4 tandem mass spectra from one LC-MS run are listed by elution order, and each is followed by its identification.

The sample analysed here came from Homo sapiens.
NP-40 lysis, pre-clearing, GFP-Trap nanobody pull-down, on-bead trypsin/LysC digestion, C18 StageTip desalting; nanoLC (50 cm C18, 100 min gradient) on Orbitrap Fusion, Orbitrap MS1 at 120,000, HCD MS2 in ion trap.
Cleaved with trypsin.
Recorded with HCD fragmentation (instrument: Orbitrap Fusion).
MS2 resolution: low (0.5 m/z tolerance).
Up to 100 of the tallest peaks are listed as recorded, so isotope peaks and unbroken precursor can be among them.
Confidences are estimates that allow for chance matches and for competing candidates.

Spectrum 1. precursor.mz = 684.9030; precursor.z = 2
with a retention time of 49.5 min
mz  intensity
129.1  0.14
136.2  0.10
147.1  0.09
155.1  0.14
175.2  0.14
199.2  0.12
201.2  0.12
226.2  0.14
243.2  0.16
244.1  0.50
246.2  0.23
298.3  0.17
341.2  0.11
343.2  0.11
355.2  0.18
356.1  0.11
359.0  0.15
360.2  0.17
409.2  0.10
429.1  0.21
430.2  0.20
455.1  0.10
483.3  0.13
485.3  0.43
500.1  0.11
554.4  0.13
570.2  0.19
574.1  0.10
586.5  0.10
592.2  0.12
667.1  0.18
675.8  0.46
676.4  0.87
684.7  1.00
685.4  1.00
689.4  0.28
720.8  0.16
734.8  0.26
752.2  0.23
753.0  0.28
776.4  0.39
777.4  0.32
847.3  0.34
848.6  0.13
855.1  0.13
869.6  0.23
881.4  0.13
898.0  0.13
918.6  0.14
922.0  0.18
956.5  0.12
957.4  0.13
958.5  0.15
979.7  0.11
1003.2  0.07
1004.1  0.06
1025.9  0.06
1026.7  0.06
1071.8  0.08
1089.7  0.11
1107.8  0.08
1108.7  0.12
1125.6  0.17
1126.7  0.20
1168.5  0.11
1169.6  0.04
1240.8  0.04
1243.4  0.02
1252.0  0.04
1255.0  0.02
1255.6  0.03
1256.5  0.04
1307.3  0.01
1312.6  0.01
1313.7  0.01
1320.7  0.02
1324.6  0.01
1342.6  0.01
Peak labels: 147.1 -> y1, 244.1 -> y2, 343.2 -> y3, 570.2 -> y5, 869.6 -> y7, 1126.7 -> y10, 1240.8 -> y11, 243.2 -> b2, 500.1 -> b5, 1125.6 -> b10, 129.1 -> y1-H2O, 483.3 -> b5-NH3, 881.4 -> b8-NH3, 226.2 -> y2-H2O or b2-NH3, 1108.7 -> y10-H2O or b10-NH3, 675.8 -> precursor-H2O++
Plausible peptides: {"QNTGVWLVKVPK": "99%"}
Mods: none | Molecular formula: C64H105N17O16 | From protein: General transcription factor IIF subunit 2 (GTF2F2, P13984) | Location: 14-25 | Species: Homo sapiens | Residues whose order the peaks leave open: T3-V5, W6-L7, V8-K9

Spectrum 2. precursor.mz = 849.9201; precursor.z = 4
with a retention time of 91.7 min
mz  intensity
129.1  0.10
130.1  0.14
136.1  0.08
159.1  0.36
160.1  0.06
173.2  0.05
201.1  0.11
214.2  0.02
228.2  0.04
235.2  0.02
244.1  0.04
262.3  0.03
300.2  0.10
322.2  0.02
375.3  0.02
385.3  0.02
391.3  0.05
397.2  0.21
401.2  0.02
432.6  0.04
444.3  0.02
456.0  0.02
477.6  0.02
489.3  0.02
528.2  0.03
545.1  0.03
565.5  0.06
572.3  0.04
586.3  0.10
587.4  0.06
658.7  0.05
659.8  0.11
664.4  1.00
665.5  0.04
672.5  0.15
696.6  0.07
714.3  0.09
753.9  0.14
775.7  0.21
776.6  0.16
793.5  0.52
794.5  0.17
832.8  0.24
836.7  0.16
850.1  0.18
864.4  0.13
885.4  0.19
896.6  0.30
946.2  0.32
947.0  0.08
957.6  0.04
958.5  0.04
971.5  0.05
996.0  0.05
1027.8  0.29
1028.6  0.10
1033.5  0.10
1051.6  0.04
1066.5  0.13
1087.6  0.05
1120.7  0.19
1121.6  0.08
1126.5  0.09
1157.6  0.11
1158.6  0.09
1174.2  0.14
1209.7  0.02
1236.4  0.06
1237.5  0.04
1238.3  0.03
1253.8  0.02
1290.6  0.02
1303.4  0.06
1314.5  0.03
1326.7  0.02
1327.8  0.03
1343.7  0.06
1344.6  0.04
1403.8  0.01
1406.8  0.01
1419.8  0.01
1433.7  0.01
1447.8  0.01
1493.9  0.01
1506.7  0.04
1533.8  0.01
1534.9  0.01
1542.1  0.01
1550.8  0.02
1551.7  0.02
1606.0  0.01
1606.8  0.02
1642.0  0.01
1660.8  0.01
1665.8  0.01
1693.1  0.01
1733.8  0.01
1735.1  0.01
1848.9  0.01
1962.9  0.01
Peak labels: 262.3 -> y2, 375.3 -> y3, 696.6 -> y6, 793.5 -> y7, 397.2 -> y7++, 864.4 -> y8, 1236.4 -> y11, 1550.8 -> y14, 832.8 -> y15++, 896.6 -> y16++, 946.2 -> y17++, 1027.8 -> y18++, 1120.7 -> y19++, 1314.5 -> y23++, 1066.5 -> y28+++, 201.1 -> b2, 300.2 -> b3, 528.2 -> b5, 971.5 -> b10, 1157.6 -> b11, 1343.7 -> b12, 672.5 -> b12++, 1506.7 -> b13, 753.9 -> b13++, 1733.8 -> b15, 1174.2 -> b21++, 129.1 -> y1-H2O, 130.1 -> y1-NH3, 244.1 -> y2-H2O, 1326.7 -> b12-NH3, 173.2 -> a2, 1033.5 -> y9-NH3 or y27+++, 136.1 -> imm(Y), 159.1 -> imm(W), 794.5 -> y7 isotope, 1158.6 -> b11 isotope, 1237.5 -> y11 isotope, 1344.6 -> b12 isotope, 1551.7 -> y14 isotope
Plausible peptides: {"AEVIDKNSGGWWYVQIGEKEGWAPASYIDK": "99%"}
Mods: none | Molecular formula: C157H226N38O47 | From protein: SH3 and PX domain-containing protein 2A (SH3PXD2A, Q5TCZ1) | Location: 475-504 | Species: Homo sapiens | Residues whose order the peaks leave open: A1-E2, I4-D5, K6-N7, S8-G10, G17-K19, E20-G21, A25-Y27, D29-K30

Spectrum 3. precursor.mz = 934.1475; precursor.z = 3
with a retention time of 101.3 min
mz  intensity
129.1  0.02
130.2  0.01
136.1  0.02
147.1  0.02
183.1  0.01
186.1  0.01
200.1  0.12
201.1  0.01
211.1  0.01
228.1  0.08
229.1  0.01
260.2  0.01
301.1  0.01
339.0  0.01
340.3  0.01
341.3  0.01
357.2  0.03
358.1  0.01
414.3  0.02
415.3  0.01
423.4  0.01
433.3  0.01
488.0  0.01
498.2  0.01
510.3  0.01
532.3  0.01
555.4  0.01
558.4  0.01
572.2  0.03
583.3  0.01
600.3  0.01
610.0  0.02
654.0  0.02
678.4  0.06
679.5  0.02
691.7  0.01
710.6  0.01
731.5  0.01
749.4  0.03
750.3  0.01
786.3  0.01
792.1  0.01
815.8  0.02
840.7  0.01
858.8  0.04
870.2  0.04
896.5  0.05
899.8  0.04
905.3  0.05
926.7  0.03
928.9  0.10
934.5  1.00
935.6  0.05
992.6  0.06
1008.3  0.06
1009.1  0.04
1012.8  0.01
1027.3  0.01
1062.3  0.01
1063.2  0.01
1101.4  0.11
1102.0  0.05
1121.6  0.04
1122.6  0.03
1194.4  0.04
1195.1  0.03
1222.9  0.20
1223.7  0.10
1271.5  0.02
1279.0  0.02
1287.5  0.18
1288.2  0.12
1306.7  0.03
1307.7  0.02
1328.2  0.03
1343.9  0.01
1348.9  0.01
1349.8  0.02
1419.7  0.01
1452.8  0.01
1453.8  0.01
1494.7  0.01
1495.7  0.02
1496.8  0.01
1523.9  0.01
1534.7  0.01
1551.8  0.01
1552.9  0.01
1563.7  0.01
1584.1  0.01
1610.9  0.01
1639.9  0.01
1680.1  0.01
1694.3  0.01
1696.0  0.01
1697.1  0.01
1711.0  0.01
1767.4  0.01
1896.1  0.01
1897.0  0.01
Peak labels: 147.1 -> y1, 260.2 -> y2, 423.4 -> y3, 510.3 -> y4, 678.4 -> y6, 749.4 -> y7, 992.6 -> y9, 1121.6 -> y10, 1306.7 -> y12, 654.0 -> y12++, 1419.7 -> y13, 710.6 -> y13++, 792.1 -> y14++, 870.2 -> y15++, 926.7 -> y16++, 1008.3 -> y17++, 1101.4 -> y18++, 1194.4 -> y19++, 1222.9 -> y20++, 815.8 -> y20+++, 1287.5 -> y21++, 858.8 -> y21+++, 1343.9 -> y22++, 228.1 -> b2, 357.2 -> b3, 414.3 -> b4, 600.3 -> b5, 786.3 -> b6, 610.0 -> b9++, 1494.7 -> b11, 1551.8 -> b12, 840.7 -> b13++, 905.3 -> b14++, 129.1 -> y1-H2O, 731.5 -> y7-H2O, 211.1 -> b2-NH3, 583.3 -> b5-NH3, 200.1 -> a2, 572.2 -> a5, 136.1 -> imm(Y), 358.1 -> b3 isotope, 415.3 -> b4 isotope, 679.5 -> y6 isotope, 750.3 -> y7 isotope, 1122.6 -> y10 isotope, 1307.7 -> y12 isotope, 1552.9 -> b12 isotope
Plausible peptides: {"NLEGWWYIRYLGKEGWAPASYLK": "99%"}
Mods: none | Molecular formula: C136H190N32O33 | From protein: SH3 and PX domain-containing protein 2A (SH3PXD2A, Q5TCZ1) | Location: 299-321 | Species: Homo sapiens | Residues whose order the peaks leave open: G15-W16, P18-A19

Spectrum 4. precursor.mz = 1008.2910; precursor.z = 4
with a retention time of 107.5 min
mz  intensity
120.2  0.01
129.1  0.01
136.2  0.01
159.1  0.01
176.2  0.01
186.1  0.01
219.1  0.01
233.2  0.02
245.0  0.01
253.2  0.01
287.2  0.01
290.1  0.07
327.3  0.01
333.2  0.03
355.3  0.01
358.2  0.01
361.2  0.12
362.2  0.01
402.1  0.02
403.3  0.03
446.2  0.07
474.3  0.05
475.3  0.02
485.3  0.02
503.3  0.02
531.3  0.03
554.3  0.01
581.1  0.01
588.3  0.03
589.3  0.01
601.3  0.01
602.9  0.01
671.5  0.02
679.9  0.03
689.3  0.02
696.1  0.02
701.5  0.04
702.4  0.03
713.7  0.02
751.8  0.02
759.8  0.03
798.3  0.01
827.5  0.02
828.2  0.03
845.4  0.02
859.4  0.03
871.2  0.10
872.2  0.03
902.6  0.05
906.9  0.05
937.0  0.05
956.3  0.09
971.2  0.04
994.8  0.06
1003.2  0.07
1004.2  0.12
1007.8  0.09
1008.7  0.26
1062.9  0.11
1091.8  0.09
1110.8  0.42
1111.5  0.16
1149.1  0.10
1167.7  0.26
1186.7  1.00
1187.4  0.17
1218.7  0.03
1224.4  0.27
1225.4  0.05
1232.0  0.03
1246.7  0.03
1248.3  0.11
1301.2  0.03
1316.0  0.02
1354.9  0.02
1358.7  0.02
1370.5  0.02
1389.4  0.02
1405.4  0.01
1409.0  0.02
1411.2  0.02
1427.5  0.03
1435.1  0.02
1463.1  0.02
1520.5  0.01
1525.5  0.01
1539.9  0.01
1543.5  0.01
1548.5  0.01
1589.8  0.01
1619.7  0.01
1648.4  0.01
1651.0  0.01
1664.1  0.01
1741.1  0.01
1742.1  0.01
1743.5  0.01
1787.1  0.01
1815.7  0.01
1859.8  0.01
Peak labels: 713.7 -> y13++, 871.2 -> y16++, 956.3 -> y18++, 971.2 -> y27+++, 1062.9 -> y30+++, 1167.7 -> y34+++, 1186.7 -> y35+++, 1224.4 -> y36+++, 290.1 -> b3, 361.2 -> b4, 474.3 -> b5, 531.3 -> b6, 588.3 -> b7, 701.5 -> b8, 845.4 -> b10, 902.6 -> b11, 827.5 -> b10-H2O, 333.2 -> a4, 446.2 -> a5, 1091.8 -> y21++ or y31+++, 362.2 -> b4 isotope, 589.3 -> b7 isotope
Plausible peptides: {"AAFALGGLGSGFASNREELSALVAPAFAHTSQVLVDKSLK": "98%"}
Mods: none | Molecular formula: C181H289N49O55 | From protein: Multifunctional protein CAD (CAD, P27708) | Location: 556-595 | Species: Homo sapiens | Residues whose order the peaks leave open: A1-F3, G9-S10, F12-A13, S14-L22, V23-A24, P25-F27, A28-K40